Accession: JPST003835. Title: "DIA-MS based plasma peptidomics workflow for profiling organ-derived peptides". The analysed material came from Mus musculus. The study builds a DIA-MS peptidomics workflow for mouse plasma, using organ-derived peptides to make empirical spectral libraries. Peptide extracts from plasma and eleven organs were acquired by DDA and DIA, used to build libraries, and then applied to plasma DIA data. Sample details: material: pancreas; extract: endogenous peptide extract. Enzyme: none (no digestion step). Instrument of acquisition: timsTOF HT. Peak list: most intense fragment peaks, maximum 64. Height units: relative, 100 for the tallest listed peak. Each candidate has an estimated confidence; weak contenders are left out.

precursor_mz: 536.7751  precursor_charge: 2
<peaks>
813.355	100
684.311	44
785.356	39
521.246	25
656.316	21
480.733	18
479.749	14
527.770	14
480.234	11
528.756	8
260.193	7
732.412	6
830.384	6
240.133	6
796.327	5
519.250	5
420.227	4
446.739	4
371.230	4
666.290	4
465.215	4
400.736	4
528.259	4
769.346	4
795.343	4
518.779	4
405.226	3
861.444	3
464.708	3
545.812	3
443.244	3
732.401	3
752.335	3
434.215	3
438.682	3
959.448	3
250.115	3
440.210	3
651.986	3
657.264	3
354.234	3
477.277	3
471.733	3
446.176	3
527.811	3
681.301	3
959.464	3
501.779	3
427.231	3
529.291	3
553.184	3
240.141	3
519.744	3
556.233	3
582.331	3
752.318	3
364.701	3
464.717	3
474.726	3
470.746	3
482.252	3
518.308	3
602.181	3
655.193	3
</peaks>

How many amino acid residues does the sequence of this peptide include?
Peptide length = 8 residues.

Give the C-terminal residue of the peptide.
Leucine or isoleucine, L/I.

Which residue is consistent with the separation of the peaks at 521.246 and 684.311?
Difference 163.065, in line with tyrosine (Y) (residue mass 163.063).

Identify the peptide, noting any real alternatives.
RNYSYEKL
P(correct): 98%

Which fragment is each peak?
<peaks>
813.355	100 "b6"
684.311	44 "b5"
785.356	39 "a6"
521.246	25 "b4"
656.316	21 "a5"
480.733	18 "unassigned"
479.749	14 "unassigned"
527.770	14 "p-H2O++"
480.234	11 "unassigned"
528.756	8 "unassigned"
260.193	7 "y2"
732.412	6 "unassigned"
830.384	6 "unassigned"
240.133	6 "unassigned"
796.327	5 "b6-NH3"
519.250	5 "unassigned"
420.227	4 "unassigned"
446.739	4 "unassigned"
371.230	4 "y3-H2O"
666.290	4 "unassigned"
465.215	4 "unassigned"
400.736	4 "unassigned"
528.259	4 "p-NH3++"
769.346	4 "unassigned"
795.343	4 "b6-H2O"
518.779	4 "unassigned"
405.226	3 "unassigned"
861.444	3 "unassigned"
464.708	3 "unassigned"
545.812	3 "unassigned"
443.244	3 "unassigned"
732.401	3 "unassigned"
752.335	3 "unassigned"
434.215	3 "b3"
438.682	3 "unassigned"
959.448	3 "unassigned"
250.115	3 "unassigned"
440.210	3 "unassigned"
651.986	3 "unassigned"
657.264	3 "unassigned"
354.234	3 "unassigned"
477.277	3 "unassigned"
471.733	3 "unassigned"
446.176	3 "unassigned"
527.811	3 "unassigned"
681.301	3 "unassigned"
959.464	3 "unassigned"
501.779	3 "unassigned"
427.231	3 "unassigned"
529.291	3 "unassigned"
553.184	3 "unassigned"
240.141	3 "unassigned"
519.744	3 "unassigned"
556.233	3 "unassigned"
582.331	3 "unassigned"
752.318	3 "unassigned"
364.701	3 "unassigned"
464.717	3 "unassigned"
474.726	3 "unassigned"
470.746	3 "unassigned"
482.252	3 "unassigned"
518.308	3 "unassigned"
602.181	3 "unassigned"
655.193	3 "unassigned"
</peaks>

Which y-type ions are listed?
y2.

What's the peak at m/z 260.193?
m/z 260.193 is due to y2, that is, the last 2 residues (KL), charge 1+.

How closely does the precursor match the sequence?
Since the calculated m/z is 536.7747, the error works out to +0.7 ppm.